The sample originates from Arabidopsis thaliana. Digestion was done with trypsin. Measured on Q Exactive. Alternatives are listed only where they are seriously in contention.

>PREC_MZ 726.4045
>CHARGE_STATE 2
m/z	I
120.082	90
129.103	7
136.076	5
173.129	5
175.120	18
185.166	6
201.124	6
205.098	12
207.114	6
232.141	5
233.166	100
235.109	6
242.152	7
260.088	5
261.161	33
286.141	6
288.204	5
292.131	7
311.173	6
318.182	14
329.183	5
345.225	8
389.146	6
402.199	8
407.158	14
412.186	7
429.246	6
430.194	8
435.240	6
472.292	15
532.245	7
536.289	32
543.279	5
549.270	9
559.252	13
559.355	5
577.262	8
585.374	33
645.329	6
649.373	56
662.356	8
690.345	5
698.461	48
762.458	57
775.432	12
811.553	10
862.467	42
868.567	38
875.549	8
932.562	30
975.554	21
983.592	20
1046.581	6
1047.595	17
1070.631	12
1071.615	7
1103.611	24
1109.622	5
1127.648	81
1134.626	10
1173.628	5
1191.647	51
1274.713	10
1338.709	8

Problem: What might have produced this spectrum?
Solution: IFGSDGLIITM(ox)LR
Probability correct: 99%

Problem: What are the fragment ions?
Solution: F immonium 120.082, y1 175.120, FG internal 205.098, a2 233.166, GSD internal 260.088, b2 261.161, DGL internal 286.141, y2 288.204, FGS internal 292.131, b3 318.182, FGSD internal 407.158, y3 435.240, y4-CH4SO 472.292, y4 536.289, a6 549.270, b6-H2O 559.252, b6 577.262, y5-CH4SO 585.374, y5 649.373, a7 662.356, b7 690.345, y6-CH4SO 698.461, y6 762.458, y8-CH4SO 868.567, y7 875.549, y8 932.562, y9-CH4SO 983.592, y9 1047.595, y10-CH4SO 1070.631, y11-CH4SO 1127.648, y10 1134.626, y11-H2O 1173.628, y11 1191.647, y12-CH4SO 1274.713, y12 1338.709